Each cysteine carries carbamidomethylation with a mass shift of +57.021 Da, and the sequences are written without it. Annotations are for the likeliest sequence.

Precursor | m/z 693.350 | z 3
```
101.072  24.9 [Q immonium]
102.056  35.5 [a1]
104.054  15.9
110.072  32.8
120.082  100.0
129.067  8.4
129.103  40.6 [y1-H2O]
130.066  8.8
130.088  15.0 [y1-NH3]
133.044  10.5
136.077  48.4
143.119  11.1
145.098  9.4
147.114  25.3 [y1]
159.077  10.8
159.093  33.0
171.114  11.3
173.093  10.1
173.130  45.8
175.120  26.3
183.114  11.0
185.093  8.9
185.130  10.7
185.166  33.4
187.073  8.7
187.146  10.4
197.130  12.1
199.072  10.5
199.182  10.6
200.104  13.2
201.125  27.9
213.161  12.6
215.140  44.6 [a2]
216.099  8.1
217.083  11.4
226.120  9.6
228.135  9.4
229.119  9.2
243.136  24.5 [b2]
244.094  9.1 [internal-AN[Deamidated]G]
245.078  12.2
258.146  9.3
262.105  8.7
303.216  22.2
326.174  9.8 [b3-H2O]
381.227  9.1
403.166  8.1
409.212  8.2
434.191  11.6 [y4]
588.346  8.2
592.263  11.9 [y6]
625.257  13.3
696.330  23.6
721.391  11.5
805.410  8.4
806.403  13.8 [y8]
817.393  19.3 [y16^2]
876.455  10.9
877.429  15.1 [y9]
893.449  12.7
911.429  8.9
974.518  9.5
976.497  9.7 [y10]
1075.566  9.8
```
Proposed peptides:
1. EITTSEEIAQVATISAN[Deamidated]GDK (0.85)
2. something else (0.15)
Chemical formula: C86H144N22O37; Monoisotopic mass: 2077.0063 Da; Backbone bonds with an ion: 8 of 19; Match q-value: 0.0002; Taxon: Candida albicans; Precursor neutral mass: 2077.028 Da; Residues the ladder does not order: E1-I2, S5-Q10, T13-I14, S15-A16, N17-D19

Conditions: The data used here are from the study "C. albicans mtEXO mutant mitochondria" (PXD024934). Derived from Candida albicans. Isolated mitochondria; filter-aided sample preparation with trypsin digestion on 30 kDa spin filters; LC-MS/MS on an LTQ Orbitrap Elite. The digestion used trypsin. Instrument: LTQ Orbitrap Elite (fragmentation by HCD).